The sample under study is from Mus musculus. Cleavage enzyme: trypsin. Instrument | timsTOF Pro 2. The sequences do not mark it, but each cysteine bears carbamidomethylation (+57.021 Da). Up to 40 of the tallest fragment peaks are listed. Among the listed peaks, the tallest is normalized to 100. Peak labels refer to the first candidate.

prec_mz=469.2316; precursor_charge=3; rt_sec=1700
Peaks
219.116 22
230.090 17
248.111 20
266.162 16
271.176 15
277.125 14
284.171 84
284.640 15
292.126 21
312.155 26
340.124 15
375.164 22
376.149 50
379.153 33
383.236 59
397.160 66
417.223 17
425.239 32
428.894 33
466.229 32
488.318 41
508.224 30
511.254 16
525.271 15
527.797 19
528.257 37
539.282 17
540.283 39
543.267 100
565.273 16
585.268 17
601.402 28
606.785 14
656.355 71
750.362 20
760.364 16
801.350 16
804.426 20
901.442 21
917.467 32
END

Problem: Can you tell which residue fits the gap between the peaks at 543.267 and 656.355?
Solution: The match is leucine or isoleucine (L/I): gap 113.088, residue mass 113.084.

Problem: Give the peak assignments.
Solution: y2 +HK (284.171); y3 +V (383.236); y4 +C (543.267); y5 +L (656.355); y7 +NF (917.467); b3 +M[+15.9949]VE (376.149); b6 +INF (750.362); y2-H2O (266.162); b3-CH4SO (312.155); b4-CH4SO (425.239); b5-CH4SO (539.282); b5-H2O (585.268); a2 (219.116)

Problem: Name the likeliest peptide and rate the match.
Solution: {"M[+15.9949]VEINFLCVHK": 0.99}